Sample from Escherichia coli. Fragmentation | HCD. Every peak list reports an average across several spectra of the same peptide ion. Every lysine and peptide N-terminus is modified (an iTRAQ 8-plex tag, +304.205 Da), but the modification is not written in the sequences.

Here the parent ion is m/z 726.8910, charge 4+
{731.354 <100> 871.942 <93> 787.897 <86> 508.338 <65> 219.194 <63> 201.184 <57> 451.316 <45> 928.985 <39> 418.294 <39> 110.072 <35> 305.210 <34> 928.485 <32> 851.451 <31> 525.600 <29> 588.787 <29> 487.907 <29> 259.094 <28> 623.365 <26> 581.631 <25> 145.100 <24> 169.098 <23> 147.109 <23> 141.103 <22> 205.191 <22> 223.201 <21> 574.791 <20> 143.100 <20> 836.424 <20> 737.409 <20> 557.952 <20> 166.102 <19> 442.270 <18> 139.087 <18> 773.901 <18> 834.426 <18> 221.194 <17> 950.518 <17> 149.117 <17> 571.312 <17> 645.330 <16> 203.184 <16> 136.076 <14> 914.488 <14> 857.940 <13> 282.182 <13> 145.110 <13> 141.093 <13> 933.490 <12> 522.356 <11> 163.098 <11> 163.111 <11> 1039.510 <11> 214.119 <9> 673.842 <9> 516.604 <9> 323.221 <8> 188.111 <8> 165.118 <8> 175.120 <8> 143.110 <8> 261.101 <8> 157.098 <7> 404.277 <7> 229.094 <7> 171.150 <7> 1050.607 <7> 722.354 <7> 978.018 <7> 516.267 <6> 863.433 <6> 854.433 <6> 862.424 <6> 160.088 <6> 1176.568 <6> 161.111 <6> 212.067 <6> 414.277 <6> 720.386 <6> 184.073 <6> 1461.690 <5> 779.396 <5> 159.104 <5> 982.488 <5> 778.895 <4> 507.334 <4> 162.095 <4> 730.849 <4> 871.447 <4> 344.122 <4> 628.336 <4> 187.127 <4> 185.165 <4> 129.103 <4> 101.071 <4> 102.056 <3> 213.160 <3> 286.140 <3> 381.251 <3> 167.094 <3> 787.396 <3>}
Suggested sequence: HEGPEGAGHLGDLPALVVNNDGK
How sure: 0.99
Elemental formula: C112[13C]14H202N36[15N]2O40
Theoretical neutral mass: 2903.5351 Da
Intensity explained: 59%
Bond coverage: 20 of 22
Protein: Superoxide dismutase [Cu-Zn] (sodC, P0AGD1)
Residues: 101-123
Taxon: Escherichia coli
Stretches of unproven order: P4-E5, G6-A7
Interpreted peaks:
| m/z | ion |
|---|---|
| 731.354 | b12^2 |
| 871.942 | b15^2 |
| 787.897 | b13^2 |
| 508.338 | y2 |
| 451.316 | y1 |
| 928.985 | b16^2 M+1 |
| 110.072 | imm. H |
| 305.210 | tag ion |
| 928.485 | b16^2 |
| 851.451 | y5 |
| 525.600 | b13^3 |
| 588.787 | b9^2 |
| 487.907 | b12^3 |
| 623.365 | y3 |
| 581.631 | b15^3 |
| 169.098 | int PA |
| 141.103 | int PA-28 |
| 836.424 | b14^2 |
| 737.409 | y4 |
| 557.952 | b14^3 |
| 442.270 | b1 |
| 834.426 | y5-17 |
| 950.518 | y6 |
| 571.312 | b2 |
| 645.330 | b10^2 |
| 282.182 | int LPA |
| 1039.510 | b8 |
| 214.119 | int VN |
| 673.842 | b11^2 |
| 229.094 | int NN |
| 722.354 | b12-18^2 |
| 978.018 | b17^2 |
| 854.433 | b5 |
| 1176.568 | b9 |
| 414.277 | a1 |
| 720.386 | y4-17 |
| 1461.690 | b12 |
| 779.396 | b13-18^2 M+1 |
| 982.488 | b7 |
| 778.895 | b13-18^2 |
| 344.122 | int NND |
| 628.336 | b3 |
| 185.165 | int LV-28 |
| 102.056 | imm. E |
| 213.160 | int LV |
| 286.140 | int LGD |
| 381.251 | int PALV |